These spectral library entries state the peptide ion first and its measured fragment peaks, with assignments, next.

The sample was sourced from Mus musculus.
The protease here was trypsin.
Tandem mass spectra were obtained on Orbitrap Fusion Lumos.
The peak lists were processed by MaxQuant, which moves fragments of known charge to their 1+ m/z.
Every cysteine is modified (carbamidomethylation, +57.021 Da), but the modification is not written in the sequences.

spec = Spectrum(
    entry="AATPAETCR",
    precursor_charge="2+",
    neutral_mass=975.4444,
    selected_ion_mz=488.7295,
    peaks=[
    (110.071, 2),
    (115.087, 2, "a2"),
    (129.102, 9),
    (136.076, 2),
    (143.081, 5, "b2"),
    (147.113, 3),
    (169.097, 2, "PA internal"),
    (171.113, 1, "TP-CO internal"),
    (175.119, 6, "y1"),
    (199.107, 4, "TP internal"),
    (235.144, 4),
    (244.129, 6, "b3"),
    (246.156, 2),
    (258.141, 2),
    (260.197, 2),
    (275.207, 3),
    (276.168, 3),
    (331.173, 4),
    (359.203, 2),
    (373.183, 2),
    (425.204, 3),
    (432.245, 5),
    (433.718, 3),
    (436.196, 4, "y3"),
    (442.277, 10),
    (478.622, 2),
    (543.286, 4),
    (565.238, 9, "y4"),
    (586.253, 1),
    (636.276, 15, "y5"),
    (691.289, 2),
    (714.346, 6),
    (733.328, 100, "y6"),
    (816.365, 19, "y7-H2O"),
    (834.376, 17, "y7"),
    (877.412, 8),
    (887.403, 5, "y8-H2O"),
    (941.578, 2),
    (958.439, 9),
    (1206.658, 4)
]
)
Confidence: 0.99

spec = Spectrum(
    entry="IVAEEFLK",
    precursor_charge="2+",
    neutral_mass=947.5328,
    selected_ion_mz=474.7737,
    peaks=[
    (120.081, 2, "F immonium"),
    (129.102, 1, "y1-H2O"),
    (147.113, 3, "y1"),
    (185.165, 38, "a2"),
    (201.087, 1, "AE internal"),
    (207.113, 4),
    (213.160, 15, "b2"),
    (249.123, 1),
    (251.150, 4),
    (260.197, 4, "y2"),
    (330.129, 3, "AEE internal"),
    (335.116, 1),
    (364.234, 2),
    (407.265, 3, "y3"),
    (456.255, 2),
    (457.238, 3),
    (477.197, 4, "AEEF internal"),
    (536.307, 4, "y4"),
    (538.290, 3),
    (562.287, 2),
    (585.361, 4),
    (590.282, 2),
    (665.351, 5, "y5"),
    (672.297, 1),
    (698.442, 3),
    (736.387, 100, "y6"),
    (835.455, 30, "y7"),
    (835.505, 5),
    (947.580, 4),
    (1188.660, 5)
]
)
Confidence: 0.99